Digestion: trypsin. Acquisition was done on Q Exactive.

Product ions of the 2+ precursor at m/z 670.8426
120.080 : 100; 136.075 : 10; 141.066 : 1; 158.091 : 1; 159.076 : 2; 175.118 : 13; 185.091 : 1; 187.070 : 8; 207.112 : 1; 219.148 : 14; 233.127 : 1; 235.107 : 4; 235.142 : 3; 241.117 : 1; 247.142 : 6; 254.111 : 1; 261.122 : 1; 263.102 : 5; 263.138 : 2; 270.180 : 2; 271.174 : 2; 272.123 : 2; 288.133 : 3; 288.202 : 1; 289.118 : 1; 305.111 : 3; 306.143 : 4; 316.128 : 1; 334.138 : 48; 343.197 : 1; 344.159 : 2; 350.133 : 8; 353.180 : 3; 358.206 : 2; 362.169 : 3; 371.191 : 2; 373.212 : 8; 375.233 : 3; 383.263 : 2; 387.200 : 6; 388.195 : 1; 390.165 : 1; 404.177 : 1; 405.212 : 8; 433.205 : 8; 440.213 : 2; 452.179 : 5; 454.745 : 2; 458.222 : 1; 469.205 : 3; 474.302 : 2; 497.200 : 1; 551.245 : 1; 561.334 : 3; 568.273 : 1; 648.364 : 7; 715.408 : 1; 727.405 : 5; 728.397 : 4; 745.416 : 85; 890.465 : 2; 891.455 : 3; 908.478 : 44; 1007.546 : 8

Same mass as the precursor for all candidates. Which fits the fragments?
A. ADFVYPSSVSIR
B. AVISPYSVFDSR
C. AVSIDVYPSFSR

The answer is A, ADFVYPSSVSIR. How many b and y ions match? 14 for A, 1 for B and 1 for C.

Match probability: 0.99
Explained peaks:
120.080 Imm-F
136.075 Imm-Y
158.091 y1-NH3
159.076 a2
175.118 y1
185.091 internal PS
187.070 b2
219.148 internal FV-CO
233.127 internal YP-CO
235.107 internal DF-CO
235.142 internal VY-CO
247.142 internal FV
254.111 internal PSS-H2O
261.122 internal YP
263.102 internal DF
263.138 internal VY
271.174 y2-NH3
272.123 internal PSS
288.202 y2
306.143 a3
316.128 b3-H2O
334.138 b3
358.206 y3-NH3
362.169 internal DFV
371.191 internal PSSV
373.212 y7++
375.233 y3
405.212 a4
433.205 b4
454.745 y8++
458.222 internal PSSVS
474.302 y4
561.334 y5
648.364 y6
727.405 y7-H2O
728.397 y7-NH3
745.416 y7
890.465 y8-H2O
891.455 y8-NH3
908.478 y8
1007.546 y9